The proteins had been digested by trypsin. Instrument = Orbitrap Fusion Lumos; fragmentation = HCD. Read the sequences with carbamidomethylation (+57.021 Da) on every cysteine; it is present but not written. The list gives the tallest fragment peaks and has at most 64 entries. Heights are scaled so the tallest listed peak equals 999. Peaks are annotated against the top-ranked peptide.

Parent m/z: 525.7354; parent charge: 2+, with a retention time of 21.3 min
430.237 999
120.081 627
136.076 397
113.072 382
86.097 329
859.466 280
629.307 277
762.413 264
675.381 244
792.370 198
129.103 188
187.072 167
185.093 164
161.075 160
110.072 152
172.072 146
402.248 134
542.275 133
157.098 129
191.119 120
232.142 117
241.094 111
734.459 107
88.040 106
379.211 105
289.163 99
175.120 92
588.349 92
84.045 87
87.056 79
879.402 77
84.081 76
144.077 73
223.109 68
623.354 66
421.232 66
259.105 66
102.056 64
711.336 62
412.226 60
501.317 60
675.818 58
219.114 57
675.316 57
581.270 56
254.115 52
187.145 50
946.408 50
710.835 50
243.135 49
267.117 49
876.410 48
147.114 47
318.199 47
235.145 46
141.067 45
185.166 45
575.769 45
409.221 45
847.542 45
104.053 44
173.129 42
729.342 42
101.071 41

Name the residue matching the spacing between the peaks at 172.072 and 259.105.
The separation is 87.033, consistent with serine (S) at residue mass 87.032.

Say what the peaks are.
immonium F 120.081, immonium Y 136.076, y5 629.307, y6 792.370, b2 172.072, y4 542.275, y2 232.142, b3-18 241.094, y3 379.211, y1 175.120, a1 87.056, y7 879.402, a2 144.077, b3 259.105

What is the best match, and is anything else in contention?
NGSYSYFGR
Probability: 0.99
Likely interfering peptide: GMPSSSVLGGR/2 at m/z 524.27, with y3 289.163, y4 402.248, y5 501.317, y6 588.349, y7 675.381, y8 762.413, y9 859.466